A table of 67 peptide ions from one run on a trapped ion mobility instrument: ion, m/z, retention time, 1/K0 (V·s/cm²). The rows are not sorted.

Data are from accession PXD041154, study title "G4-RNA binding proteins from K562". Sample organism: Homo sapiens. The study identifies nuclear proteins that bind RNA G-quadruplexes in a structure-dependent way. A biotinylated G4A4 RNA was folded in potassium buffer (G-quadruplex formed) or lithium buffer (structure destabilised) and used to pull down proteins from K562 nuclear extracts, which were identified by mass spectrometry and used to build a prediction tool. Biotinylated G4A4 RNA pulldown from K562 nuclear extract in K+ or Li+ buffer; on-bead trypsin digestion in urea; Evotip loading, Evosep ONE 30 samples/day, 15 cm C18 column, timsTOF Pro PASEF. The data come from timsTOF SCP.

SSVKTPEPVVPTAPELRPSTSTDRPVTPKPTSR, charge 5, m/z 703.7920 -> 1/K0 0.998, RT 18.1 min
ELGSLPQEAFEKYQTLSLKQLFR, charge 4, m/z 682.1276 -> 1/K0 0.938, RT 40.8 min
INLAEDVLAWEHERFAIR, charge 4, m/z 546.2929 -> 1/K0 0.835, RT 40.3 min
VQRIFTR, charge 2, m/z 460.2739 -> 1/K0 0.798, RT 29.1 min
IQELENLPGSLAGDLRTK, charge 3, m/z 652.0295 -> 1/K0 0.936, RT 31.0 min
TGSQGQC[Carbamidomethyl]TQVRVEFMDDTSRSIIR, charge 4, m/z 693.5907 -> 1/K0 0.926, RT 25.5 min
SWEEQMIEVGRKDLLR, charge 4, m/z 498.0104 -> 1/K0 0.781, RT 35.0 min
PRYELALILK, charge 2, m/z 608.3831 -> 1/K0 0.940, RT 29.8 min
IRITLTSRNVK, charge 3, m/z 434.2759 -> 1/K0 0.764, RT 15.0 min
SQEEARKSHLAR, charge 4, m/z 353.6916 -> 1/K0 0.674, RT 4.6 min
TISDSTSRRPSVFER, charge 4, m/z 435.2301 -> 1/K0 0.795, RT 14.7 min
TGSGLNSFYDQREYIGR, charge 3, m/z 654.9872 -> 1/K0 0.866, RT 24.9 min
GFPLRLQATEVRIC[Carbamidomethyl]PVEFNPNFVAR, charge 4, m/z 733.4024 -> 1/K0 1.007, RT 35.4 min
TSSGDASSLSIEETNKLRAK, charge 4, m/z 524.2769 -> 1/K0 0.798, RT 17.5 min
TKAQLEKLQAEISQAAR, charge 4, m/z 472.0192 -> 1/K0 0.797, RT 25.6 min
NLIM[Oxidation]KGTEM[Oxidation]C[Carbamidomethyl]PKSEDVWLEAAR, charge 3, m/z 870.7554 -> 1/K0 0.981, RT 24.2 min
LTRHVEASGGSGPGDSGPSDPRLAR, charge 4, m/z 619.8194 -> 1/K0 0.932, RT 11.8 min
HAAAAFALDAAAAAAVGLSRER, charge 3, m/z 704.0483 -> 1/K0 1.020, RT 34.8 min
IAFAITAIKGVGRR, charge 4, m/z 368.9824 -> 1/K0 0.733, RT 24.5 min
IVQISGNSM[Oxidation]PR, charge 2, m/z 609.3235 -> 1/K0 0.919, RT 14.2 min
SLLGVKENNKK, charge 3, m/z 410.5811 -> 1/K0 0.714, RT 9.4 min
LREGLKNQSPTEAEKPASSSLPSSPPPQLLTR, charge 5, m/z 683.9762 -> 1/K0 1.019, RT 20.1 min
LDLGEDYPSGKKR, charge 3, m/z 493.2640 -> 1/K0 0.772, RT 15.1 min
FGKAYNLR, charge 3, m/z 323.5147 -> 1/K0 0.674, RT 14.1 min
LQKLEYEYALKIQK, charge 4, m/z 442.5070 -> 1/K0 0.760, RT 22.7 min
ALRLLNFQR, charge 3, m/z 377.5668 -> 1/K0 0.723, RT 25.5 min
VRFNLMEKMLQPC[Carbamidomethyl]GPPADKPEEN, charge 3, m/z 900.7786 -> 1/K0 0.986, RT 29.7 min
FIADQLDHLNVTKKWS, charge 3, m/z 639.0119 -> 1/K0 0.850, RT 28.0 min
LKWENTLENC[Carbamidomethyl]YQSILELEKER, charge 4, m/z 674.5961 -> 1/K0 0.898, RT 39.0 min
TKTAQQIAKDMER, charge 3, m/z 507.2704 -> 1/K0 0.778, RT 15.0 min
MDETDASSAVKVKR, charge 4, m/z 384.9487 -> 1/K0 0.700, RT 12.0 min
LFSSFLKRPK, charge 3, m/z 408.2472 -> 1/K0 0.723, RT 20.4 min
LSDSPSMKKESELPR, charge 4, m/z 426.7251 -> 1/K0 0.779, RT 13.2 min
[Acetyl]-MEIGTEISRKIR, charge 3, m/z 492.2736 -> 1/K0 0.773, RT 28.2 min
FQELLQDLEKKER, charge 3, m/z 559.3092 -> 1/K0 0.842, RT 24.8 min
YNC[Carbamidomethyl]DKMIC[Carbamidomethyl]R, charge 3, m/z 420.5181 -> 1/K0 0.697, RT 12.7 min
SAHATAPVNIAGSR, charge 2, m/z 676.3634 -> 1/K0 0.951, RT 13.1 min
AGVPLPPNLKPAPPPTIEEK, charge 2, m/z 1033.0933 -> 1/K0 1.168, RT 25.1 min
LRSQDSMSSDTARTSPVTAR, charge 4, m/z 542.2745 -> 1/K0 0.870, RT 12.1 min
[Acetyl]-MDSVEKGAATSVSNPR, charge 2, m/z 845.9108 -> 1/K0 1.076, RT 20.7 min
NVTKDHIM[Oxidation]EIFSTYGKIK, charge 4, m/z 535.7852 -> 1/K0 0.800, RT 26.7 min
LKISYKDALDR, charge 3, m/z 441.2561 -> 1/K0 0.747, RT 18.6 min
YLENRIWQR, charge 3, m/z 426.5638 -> 1/K0 0.721, RT 20.4 min
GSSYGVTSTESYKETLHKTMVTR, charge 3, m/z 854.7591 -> 1/K0 1.044, RT 19.1 min
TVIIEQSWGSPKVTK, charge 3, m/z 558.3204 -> 1/K0 0.853, RT 22.2 min
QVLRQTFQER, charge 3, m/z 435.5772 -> 1/K0 0.756, RT 14.1 min
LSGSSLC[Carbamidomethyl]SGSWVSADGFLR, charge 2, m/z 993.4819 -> 1/K0 1.140, RT 36.1 min
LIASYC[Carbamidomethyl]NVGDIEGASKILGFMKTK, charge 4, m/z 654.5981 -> 1/K0 0.881, RT 36.5 min
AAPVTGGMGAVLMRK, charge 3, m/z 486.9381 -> 1/K0 0.826, RT 22.2 min
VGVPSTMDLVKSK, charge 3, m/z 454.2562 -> 1/K0 0.773, RT 21.3 min
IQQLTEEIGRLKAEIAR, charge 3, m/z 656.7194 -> 1/K0 0.892, RT 32.1 min
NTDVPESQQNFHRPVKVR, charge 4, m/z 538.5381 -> 1/K0 0.857, RT 12.5 min
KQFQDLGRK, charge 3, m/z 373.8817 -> 1/K0 0.660, RT 9.0 min
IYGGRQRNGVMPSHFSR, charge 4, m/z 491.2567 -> 1/K0 0.839, RT 13.3 min
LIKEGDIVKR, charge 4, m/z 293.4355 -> 1/K0 0.649, RT 12.8 min
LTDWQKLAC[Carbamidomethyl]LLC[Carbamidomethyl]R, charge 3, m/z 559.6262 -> 1/K0 0.782, RT 39.9 min
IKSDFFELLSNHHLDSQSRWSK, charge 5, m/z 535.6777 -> 1/K0 0.835, RT 29.3 min
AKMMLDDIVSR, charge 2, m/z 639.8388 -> 1/K0 0.936, RT 24.2 min
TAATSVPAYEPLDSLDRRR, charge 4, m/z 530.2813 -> 1/K0 0.796, RT 22.6 min
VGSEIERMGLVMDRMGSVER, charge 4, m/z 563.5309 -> 1/K0 0.837, RT 29.9 min
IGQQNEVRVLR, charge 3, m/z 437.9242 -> 1/K0 0.781, RT 15.0 min
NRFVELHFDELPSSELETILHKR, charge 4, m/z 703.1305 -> 1/K0 0.962, RT 34.1 min
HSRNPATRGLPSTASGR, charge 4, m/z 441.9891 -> 1/K0 0.801, RT 8.4 min
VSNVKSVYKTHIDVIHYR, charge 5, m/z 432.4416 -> 1/K0 0.752, RT 17.2 min
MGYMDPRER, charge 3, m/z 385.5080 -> 1/K0 0.716, RT 15.1 min
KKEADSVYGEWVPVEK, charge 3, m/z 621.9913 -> 1/K0 0.871, RT 22.6 min
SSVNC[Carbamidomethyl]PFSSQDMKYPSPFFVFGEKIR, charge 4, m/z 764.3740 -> 1/K0 1.005, RT 36.9 min